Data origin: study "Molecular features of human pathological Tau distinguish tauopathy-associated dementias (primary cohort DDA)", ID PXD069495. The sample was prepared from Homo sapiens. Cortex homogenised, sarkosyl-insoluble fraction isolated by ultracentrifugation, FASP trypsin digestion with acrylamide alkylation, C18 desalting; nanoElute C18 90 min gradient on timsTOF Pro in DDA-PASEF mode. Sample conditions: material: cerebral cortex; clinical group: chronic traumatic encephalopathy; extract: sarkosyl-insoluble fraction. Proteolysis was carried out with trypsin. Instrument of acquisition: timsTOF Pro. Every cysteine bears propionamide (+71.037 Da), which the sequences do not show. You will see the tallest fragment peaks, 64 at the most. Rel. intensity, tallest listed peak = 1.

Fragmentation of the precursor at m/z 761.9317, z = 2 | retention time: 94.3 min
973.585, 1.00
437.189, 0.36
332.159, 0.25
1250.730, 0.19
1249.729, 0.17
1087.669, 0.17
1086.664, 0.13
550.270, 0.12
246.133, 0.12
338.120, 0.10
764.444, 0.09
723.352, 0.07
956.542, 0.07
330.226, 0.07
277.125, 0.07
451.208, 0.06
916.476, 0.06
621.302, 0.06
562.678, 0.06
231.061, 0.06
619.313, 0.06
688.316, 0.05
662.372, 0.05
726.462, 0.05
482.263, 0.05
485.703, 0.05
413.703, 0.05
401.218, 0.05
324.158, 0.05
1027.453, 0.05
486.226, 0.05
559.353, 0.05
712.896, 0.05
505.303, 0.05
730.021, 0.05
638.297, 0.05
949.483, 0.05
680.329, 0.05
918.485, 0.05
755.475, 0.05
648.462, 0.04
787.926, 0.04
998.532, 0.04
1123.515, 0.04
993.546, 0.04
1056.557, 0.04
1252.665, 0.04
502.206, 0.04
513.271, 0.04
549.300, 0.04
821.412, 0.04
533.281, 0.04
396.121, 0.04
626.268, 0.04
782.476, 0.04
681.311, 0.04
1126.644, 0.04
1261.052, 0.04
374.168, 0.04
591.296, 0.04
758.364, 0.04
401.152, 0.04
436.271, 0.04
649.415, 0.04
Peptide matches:
  VCYLPLNTFLLR (medium, 65%)
  something unlisted (very low, 35%)
Neutral mass: 1521.849 Da
Peaks accounted for:
973.585, 1.00 (y_8)
437.189, 0.36 (b_3)
332.159, 0.25 (n/a)
1250.730, 0.19 (y_10 isotope)
1249.729, 0.17 (y_10)
1087.669, 0.17 (y_9 isotope)
1086.664, 0.13 (y_9)
550.270, 0.12 (b_4)
246.133, 0.12 (n/a)
338.120, 0.10 (n/a)
764.444, 0.09 (n/a)
723.352, 0.07 (n/a)
956.542, 0.07 (y_8-NH3)
330.226, 0.07 (n/a)
277.125, 0.07 (n/a)
451.208, 0.06 (n/a)
916.476, 0.06 (n/a)
621.302, 0.06 (n/a)
562.678, 0.06 (n/a)
231.061, 0.06 (n/a)
619.313, 0.06 (n/a)
688.316, 0.05 (n/a)
662.372, 0.05 (n/a)
726.462, 0.05 (n/a)
482.263, 0.05 (n/a)
485.703, 0.05 (n/a)
413.703, 0.05 (n/a)
401.218, 0.05 (n/a)
324.158, 0.05 (n/a)
1027.453, 0.05 (n/a)
486.226, 0.05 (n/a)
559.353, 0.05 (n/a)
712.896, 0.05 (n/a)
505.303, 0.05 (n/a)
730.021, 0.05 (n/a)
638.297, 0.05 (n/a)
949.483, 0.05 (n/a)
680.329, 0.05 (n/a)
918.485, 0.05 (n/a)
755.475, 0.05 (n/a)
648.462, 0.04 (n/a)
787.926, 0.04 (n/a)
998.532, 0.04 (n/a)
1123.515, 0.04 (n/a)
993.546, 0.04 (n/a)
1056.557, 0.04 (n/a)
1252.665, 0.04 (n/a)
502.206, 0.04 (n/a)
513.271, 0.04 (n/a)
549.300, 0.04 (n/a)
821.412, 0.04 (n/a)
533.281, 0.04 (n/a)
396.121, 0.04 (n/a)
626.268, 0.04 (n/a)
782.476, 0.04 (n/a)
681.311, 0.04 (n/a)
1126.644, 0.04 (n/a)
1261.052, 0.04 (n/a)
374.168, 0.04 (n/a)
591.296, 0.04 (n/a)
758.364, 0.04 (n/a)
401.152, 0.04 (n/a)
436.271, 0.04 (n/a)
649.415, 0.04 (y_5)